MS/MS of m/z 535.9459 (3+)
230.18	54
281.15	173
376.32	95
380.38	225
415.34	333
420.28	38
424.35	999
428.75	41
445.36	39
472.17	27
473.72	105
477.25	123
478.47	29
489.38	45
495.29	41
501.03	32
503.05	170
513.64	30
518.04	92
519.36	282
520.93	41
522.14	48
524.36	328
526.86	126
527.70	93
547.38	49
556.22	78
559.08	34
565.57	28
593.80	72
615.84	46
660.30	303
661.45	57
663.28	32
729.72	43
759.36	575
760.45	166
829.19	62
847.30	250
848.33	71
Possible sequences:
1) (+229.16)-EMGIVPSWGGTSR 99%
Formula: C67[13C]4H113N18[15N]O21S; Precursor mass error: -1.6 ppm; Backbone bonds with an ion: 6 of 12; From protein: Ethylmalonyl-CoA decarboxylase (Echdc1, Q9D9V3); Residues: 201-213; Order taken from the database: E1-I4, G10-R13
Labelled peaks:
424.35 → y8++
759.36 → b5
415.34 → y8-H2O++
660.30 → b4
519.36 → a3
847.30 → y8
380.38 → b5++
760.45 → b5 isotope
477.25 → y5
473.72 → y9++
556.22 → b8-H2O++
593.80 → b9++
848.33 → y8 isotope
661.45 → b4 isotope
428.75 → b6++
663.28 → y6

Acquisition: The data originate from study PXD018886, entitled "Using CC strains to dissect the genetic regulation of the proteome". The material is from Mus musculus. Sample details: material: liver; strain: Collaborative Cross inbred strains (mixed); mixed: 10 Collaborative Cross mice of both sexes plus pooled reference channel. The proteins were cleaved with trypsin. The mass spectrometer used was Orbitrap Fusion Lumos, with CID as the fragmentation method. MS2 resolution: low (0.5 m/z tolerance).